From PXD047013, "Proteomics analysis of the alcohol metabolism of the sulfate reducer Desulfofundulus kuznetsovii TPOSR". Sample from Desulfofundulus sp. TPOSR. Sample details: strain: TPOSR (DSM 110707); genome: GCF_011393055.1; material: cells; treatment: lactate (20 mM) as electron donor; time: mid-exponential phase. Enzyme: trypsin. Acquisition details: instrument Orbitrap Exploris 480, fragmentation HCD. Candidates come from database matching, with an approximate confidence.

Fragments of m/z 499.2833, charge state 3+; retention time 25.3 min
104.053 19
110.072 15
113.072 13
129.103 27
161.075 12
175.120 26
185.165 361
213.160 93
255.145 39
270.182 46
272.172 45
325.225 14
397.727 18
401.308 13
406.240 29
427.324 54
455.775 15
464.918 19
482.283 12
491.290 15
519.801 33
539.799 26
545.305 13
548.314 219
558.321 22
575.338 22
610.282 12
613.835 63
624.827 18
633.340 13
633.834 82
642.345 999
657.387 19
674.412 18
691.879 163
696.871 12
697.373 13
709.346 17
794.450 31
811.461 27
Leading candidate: LVGMGGAVHVFRPR
ID confidence: secure
Molecular formula: C67H110N22O15S | Calculated mass: 1494.8242 Da | Precursor mass error: +2.6 ppm | Bonds covered: 12 of 13 | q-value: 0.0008 | Measured neutral mass: 1494.828 Da
Annotated peaks:
mz,ion
175.12,y1+
272.17,y2+
575.34,y4+
674.41,y5+
406.24,y6++
455.78,y7++
491.29,y8++
519.80,y9++
548.31,y10++
613.84,y11++
642.35,y12++
691.88,y13++
213.16,b2+
270.18,b3+
255.15,y2-NH3+
558.32,y4-NH3+
657.39,y5-NH3+
794.45,y6-NH3+
397.73,y6-NH3++
539.80,y10-NH3++
633.83,y12-NH3++
185.17,a2+
104.05,immonium M
110.07,immonium H